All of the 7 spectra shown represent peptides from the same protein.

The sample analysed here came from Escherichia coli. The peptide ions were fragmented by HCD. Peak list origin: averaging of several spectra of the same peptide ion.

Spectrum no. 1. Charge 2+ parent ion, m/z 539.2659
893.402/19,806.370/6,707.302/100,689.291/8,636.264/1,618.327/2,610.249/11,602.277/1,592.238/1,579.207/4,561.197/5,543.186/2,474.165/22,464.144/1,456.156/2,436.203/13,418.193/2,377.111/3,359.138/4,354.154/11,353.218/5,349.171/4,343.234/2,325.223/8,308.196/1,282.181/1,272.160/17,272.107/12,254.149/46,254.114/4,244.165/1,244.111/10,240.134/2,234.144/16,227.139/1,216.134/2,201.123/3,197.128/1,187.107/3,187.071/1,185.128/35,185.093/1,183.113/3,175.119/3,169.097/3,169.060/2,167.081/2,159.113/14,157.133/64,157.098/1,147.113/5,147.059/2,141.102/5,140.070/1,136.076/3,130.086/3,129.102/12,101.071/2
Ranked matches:
#1 ALSVPC(+71.04)SDSK: firm
Assignments: y(6)+ (707.302), a(2)+ (157.133), b(3)-H2O+ (254.149), b(2)+ (185.128), int PC(+71.04)SD (474.165), y(8)+ (893.402), b(3)+ (272.160), y(2)+ (234.144), int SV-CO (159.113), y(4)+ (436.203), y(1)-H2O+ (129.102), int PC(+71.04) (272.107), y(6)++ (354.154), y(5)+ (610.249), int PC(+71.04)-CO (244.111), y(6)-H2O+ (689.291), y(7)+ (806.370), b(4)-H2O+ (353.218), y(1)+ (147.113), int PC(+71.04)SDS (561.197), y(3)+ (349.171), int PC(+71.04)S (359.138), int C(+71.04)SD (377.111), int LS-H2O (183.113), y(1)-NH3+ (130.086), int SV (187.107), int LS (201.123), int SV-H2O (169.097), y(2)-H2O+ (216.134), y(4)-H2O+ (418.193), y(5)-H2O+ (592.238), int C(+71.04)SDS (464.144), a(3)+ (244.165), int VP (197.128)

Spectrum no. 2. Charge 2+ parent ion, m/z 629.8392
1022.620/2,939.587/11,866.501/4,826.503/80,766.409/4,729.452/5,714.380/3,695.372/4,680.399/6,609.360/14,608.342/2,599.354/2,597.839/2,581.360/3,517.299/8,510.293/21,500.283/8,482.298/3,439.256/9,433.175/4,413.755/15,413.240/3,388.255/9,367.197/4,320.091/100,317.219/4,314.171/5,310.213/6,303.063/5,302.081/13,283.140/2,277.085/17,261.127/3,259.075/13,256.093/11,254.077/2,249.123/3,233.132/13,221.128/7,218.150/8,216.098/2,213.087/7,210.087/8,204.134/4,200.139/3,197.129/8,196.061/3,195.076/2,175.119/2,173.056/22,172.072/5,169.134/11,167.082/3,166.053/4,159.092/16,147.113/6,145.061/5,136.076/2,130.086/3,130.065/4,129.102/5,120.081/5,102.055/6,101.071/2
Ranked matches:
#1 (+43.01)-EM(+15.99)LPVLEAVAK: firm
Assignments: b(2)+ (320.091), y(8)+ (826.503), b(1)+ (173.056), int PVLEA (510.293), y(8)++ (413.755), int PVLEAV (609.360), int M(+15.99)L-CO (233.132), b(2)-H2O+ (302.081), b(2)-CH4SO+ (256.093), int PV-CO (169.134), y(9)+ (939.587), int PVLE (439.256), y(4)+ (388.255), int PV (197.129), y(2)+ (218.150), y(5)+ (517.299), int LPV (310.213), y(1)+ (147.113), Imm-E (102.055), y(1)-H2O+ (129.102), y(7)+ (729.452), a(1)+ (145.061), int LEA (314.171), y(3)+ (317.219), b(3)+ (433.175), int VLEA (413.240), y(2)-H2O+ (200.139), int M(+15.99)L (261.127), y(1)-NH3+ (130.086), prec-CH4SO++ (597.839), y(10)-CH4SO+ (1022.620)

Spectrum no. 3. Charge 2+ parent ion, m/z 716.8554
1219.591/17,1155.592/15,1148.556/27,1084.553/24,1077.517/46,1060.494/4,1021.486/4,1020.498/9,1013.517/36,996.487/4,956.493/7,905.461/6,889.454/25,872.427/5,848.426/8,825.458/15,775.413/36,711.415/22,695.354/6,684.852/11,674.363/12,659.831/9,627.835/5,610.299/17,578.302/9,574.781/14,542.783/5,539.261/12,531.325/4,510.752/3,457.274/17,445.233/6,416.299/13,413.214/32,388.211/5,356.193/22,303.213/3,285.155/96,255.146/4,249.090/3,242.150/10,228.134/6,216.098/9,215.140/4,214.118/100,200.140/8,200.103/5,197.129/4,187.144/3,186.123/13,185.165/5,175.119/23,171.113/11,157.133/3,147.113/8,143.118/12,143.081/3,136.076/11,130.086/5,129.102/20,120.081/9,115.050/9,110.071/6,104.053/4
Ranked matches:
#1 (+43.01)-AVAAGMNPM(+15.99)DLKR: firm
Assignments: b(2)+ (214.118), b(3)+ (285.155), y(9)+ (1077.517), y(9)-CH4SO+ (1013.517), y(6)+ (775.413), b(5)+ (413.214), y(10)+ (1148.556), y(7)+ (889.454), y(10)-CH4SO+ (1084.553), y(1)+ (175.119), y(6)-CH4SO+ (711.415), b(4)+ (356.193), y(11)+ (1219.591), y(11)++ (610.299), y(7)-CH4SO+ (825.458), y(11)-CH4SO+ (1155.592), y(10)++ (574.781), a(2)+ (186.123), y(3)+ (416.299), y(9)++ (539.261), int VA-CO (143.118), int VA (171.113), prec-CH4SO++ (684.852), int VAA (242.150), y(12)++ (659.831), b(1)+ (115.050), y(8)+ (1020.498), y(11)-CH4SO++ (578.302), y(8)-CH4SO+ (956.493), y(7)++ (445.233), y(10)-CH4SO++ (542.783), y(12)-CH4SO++ (627.835), int AAG (200.103), y(6)++ (388.211), y(7)-NH3+ (872.427), y(8)+ M+1 (1021.486), Imm-M (104.053), y(9)-NH3+ (1060.494), y(4)+ (531.325), y(2)+ (303.213), int AA (143.081), y(8)++ (510.752)

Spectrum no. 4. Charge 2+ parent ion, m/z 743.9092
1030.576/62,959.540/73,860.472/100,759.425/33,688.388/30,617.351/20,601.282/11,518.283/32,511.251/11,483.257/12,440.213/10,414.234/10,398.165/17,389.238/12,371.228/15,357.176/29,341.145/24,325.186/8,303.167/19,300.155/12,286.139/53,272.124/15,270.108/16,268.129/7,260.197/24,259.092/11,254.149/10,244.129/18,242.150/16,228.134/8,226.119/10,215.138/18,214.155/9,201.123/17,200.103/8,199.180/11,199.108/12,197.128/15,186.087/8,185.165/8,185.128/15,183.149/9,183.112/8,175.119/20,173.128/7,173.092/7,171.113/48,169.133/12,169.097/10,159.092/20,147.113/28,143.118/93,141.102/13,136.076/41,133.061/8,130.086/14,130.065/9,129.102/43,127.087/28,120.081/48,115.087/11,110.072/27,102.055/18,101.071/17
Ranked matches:
#1 GIDK(+43.01)AVTAAVEELK: firm
Assignments: y(8)+ (860.472), a(2)+ (143.118), y(9)+ (959.540), y(10)+ (1030.576), b(3)+ (286.139), b(2)+ (171.113), y(1)-H2O+ (129.102), y(7)+ (759.425), y(4)+ (518.283), y(6)+ (688.388), y(1)+ (147.113), y(2)+ (260.197), y(5)+ (617.351), Imm-E (102.055), int TAA (244.129), int VT (201.123), int AAV (242.150), y(3)-H2O+ (371.228), y(1)-NH3+ (130.086), y(3)+ (389.238), int AVE (300.155), b(5)-NH3+ (511.251), int EE (259.092), b(4)-NH3+ (440.213), int TAA-H2O (226.119), int VT-H2O (183.112), b(3)-H2O+ (268.129), int TA (173.092), int VT-CO (173.128)

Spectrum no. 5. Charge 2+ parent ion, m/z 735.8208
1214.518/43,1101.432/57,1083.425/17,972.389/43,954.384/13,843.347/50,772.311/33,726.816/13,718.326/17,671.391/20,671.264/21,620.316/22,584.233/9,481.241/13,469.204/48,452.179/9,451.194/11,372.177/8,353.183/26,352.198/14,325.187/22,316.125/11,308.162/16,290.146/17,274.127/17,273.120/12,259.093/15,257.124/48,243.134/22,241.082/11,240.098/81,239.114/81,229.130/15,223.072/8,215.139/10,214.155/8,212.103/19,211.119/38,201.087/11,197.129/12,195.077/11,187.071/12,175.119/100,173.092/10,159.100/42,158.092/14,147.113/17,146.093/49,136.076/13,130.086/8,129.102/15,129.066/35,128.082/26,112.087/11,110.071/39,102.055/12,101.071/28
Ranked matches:
#1 QQIEEATSDY(+15.99)DR: firm
Assignments: y(1)+ (175.119), b(2)-NH3+ (240.098), b(2)-H2O+ (239.114), y(9)+ (1101.432), y(7)+ (843.347), b(2)+ (257.124), y(3)+ (469.204), y(8)+ (972.389), y(10)+ (1214.518), y(6)+ (772.311), a(1)+ (101.071), b(3)-NH3+ (353.183), int IE (243.134), y(5)+ (671.264), y(2)+ (290.146), y(9)-H2O+ (1083.425), int EE (259.093), a(2)+ (229.130), b(3)-H2O+ (352.198), y(1)-NH3+ (158.092), Imm-Y (136.076), prec-H2O++ (726.816), y(8)-H2O+ (954.384), b(4)-H2O+ (481.241), y(2)-NH3+ (273.120), Imm-E (102.055), int EE-H2O (241.082), y(3)-H2O+ (451.194), int EA (201.087), Imm-R-NH3 (112.087), int IE-CO (215.139), int AT (173.092), y(4)+ (584.233), y(3)-NH3+ (452.179), int IEE (372.177)

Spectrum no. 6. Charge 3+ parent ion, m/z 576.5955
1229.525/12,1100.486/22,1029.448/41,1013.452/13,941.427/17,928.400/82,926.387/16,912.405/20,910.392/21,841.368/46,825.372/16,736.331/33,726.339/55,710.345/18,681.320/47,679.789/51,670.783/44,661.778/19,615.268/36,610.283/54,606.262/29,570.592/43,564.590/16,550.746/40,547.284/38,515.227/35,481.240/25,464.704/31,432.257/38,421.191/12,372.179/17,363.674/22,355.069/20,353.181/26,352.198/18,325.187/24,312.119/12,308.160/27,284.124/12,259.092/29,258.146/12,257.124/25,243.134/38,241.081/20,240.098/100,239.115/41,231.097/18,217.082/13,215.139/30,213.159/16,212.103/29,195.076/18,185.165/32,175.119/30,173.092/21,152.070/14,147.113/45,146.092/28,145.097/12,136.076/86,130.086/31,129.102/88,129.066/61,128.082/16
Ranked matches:
#1 QQIEEATSDY(+15.99)DREK: firm
Assignments: b(2)-NH3+ (240.098), y(1)-H2O+ (129.102), Imm-Y (136.076), y(7)+ (928.400), y(5)+ (726.339), b(5)-H2O+ (610.283), y(11)++ (679.789), b(6)-H2O+ (681.320), y(6)+ (841.368), y(1)+ (147.113), y(11)-H2O++ (670.783), prec-H2O+++ (570.592), y(8)+ (1029.448), b(2)-H2O+ (239.115), y(9)++ (550.746), y(4)+ (547.284), int IE (243.134), y(3)+ (432.257), y(10)++ (615.268), y(8)++ (515.227), y(12)++ (736.331), y(7)++ (464.704), y(1)-NH3+ (130.086), int IE-CO (215.139), y(10)-H2O++ (606.262), int EE (259.092), b(3)-NH3+ (353.181), b(2)+ (257.124), b(4)-H2O+ (481.240), y(9)+ (1100.486), y(5)++ (363.674), int AT (173.092), y(7)-H2O+ (910.392), int EE-H2O (241.081), b(3)-H2O+ (352.198), int EE-CO (231.097), int IEE (372.179), int AT-CO (145.097), y(6)++ (421.191), y(2)-H2O+ (258.146), y(10)+ (1229.525)

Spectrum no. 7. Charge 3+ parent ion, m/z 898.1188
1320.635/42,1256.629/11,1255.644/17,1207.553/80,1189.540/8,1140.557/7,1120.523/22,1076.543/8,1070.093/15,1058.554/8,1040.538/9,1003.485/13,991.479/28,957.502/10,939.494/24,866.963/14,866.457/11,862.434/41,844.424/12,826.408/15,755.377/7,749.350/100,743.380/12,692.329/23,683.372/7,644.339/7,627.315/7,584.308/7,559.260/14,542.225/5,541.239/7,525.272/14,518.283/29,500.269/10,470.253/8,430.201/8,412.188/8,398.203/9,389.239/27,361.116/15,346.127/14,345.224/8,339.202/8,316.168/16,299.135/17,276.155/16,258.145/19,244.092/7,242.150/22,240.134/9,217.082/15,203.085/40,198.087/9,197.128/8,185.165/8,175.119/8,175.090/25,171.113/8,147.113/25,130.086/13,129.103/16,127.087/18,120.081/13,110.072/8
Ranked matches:
#1 AMLQDIATLTGGTVISEEIGM(+43.01)ELEK: firm
Assignments: y(6)+ (749.350), y(10)+ (1207.553), y(11)+ (1320.635), y(7)+ (862.434), b(2)+ (203.085), y(4)+ (518.283), y(8)+ (991.479), y(3)+ (389.239), y(1)+ (147.113), a(2)+ (175.090), b(9)-H2O+ (939.494), y(5)+ (692.329), y(9)+ (1120.523), int LQ (242.150), y(2)-H2O+ (258.145), b(13)-H2O+ (1255.644), y(1)-H2O+ (129.103), b(3)+ (316.168), y(2)+ (276.155), int GM(+43.01)E (361.116), int SE (217.082), b(8)-H2O+ (826.408), b(5)+ (559.260), int SEE (346.127), y(1)-NH3+ (130.086), b(7)+ (743.380), b(8)+ (844.424), b(13)-NH3+ (1256.629), y(4)-H2O+ (500.269), b(9)+ (957.502), b(10)-H2O+ (1040.538), b(10)+ (1058.554), int IG (171.113), y(10)-H2O+ (1189.540), b(5)-H2O+ (541.239), int QD (244.092), b(5)-NH3+ (542.225)

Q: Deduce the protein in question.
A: Chaperonin GroEL (groEL, P0A6F5).

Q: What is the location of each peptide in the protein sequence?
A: AVAAGMNPMDLKR (106-118), GIDKAVTAAVEELK (119-132), ALSVPCSDSK (133-142), EMLPVLEAVAK (232-242), AMLQDIATLTGGTVISEEIGMELEK (287-311), QQIEEATSDYDR (351-362), QQIEEATSDYDREK (351-364).

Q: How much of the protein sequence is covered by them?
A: They cover 16% of the protein, 87 of its 548 residues.